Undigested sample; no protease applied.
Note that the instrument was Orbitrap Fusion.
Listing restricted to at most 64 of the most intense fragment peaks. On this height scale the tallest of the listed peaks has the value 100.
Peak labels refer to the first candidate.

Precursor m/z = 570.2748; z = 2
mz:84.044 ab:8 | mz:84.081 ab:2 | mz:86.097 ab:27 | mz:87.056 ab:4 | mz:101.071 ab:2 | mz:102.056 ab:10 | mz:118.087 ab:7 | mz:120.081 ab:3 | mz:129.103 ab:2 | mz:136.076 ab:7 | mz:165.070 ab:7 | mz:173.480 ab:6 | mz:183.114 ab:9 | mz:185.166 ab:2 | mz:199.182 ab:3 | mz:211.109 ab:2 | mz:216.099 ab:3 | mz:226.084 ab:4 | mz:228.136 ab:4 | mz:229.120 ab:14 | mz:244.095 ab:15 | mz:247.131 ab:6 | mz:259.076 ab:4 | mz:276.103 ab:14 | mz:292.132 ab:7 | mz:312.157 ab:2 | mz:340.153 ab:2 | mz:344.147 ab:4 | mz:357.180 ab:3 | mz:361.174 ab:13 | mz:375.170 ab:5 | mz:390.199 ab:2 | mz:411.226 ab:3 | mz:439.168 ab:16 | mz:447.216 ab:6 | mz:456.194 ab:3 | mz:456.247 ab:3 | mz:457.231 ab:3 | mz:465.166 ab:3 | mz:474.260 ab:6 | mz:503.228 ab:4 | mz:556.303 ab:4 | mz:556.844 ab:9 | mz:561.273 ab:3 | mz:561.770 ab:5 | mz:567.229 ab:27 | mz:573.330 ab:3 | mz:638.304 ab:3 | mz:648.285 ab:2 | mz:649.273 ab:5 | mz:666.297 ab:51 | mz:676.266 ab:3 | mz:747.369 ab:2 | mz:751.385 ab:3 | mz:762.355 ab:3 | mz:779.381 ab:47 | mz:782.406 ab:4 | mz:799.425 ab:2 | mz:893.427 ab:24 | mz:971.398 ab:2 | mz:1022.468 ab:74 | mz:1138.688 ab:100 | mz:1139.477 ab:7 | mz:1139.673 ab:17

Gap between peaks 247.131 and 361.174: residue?
It works out to 114.043, which fits asparagine (N) (residue mass 114.043).

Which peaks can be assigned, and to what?
y1	118.087
y2	247.131
y3	361.174
y4	474.260
y5	573.330
b2	276.103
b3	439.168
b4	567.229
b5	666.297
b6	779.381
b7	893.427
b8	1022.468
y2-18	229.120
y3-17	344.147
y4-18	456.247
y4-17	457.231
y5-17	556.303
b2-17	259.076
b3-64	375.170
b4-64	503.228
b5-18	648.285
b5-17	649.273
b6-17	762.355
a5	638.304
a6	751.385
precursor-18(2+)	561.273
precursor-17(2+)	561.770
int NE-28	216.099
int NE-18	226.084
int QV	228.136
int NE	244.095
int QY	292.132
int LNE	357.180
E-18 immonium	84.044
L/I immonium	86.097
N immonium	87.056
Q immonium	101.071
E immonium	102.056
Y immonium	136.076

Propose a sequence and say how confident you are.
M(+15.99)QYQVLNEV
Assignment confidence: secure, 99%

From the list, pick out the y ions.
y1, y2, y3, y4 and y5.

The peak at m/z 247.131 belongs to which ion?
Assignment for m/z 247.131: y2, i.e. the last 2 residues (EV), charge 1+.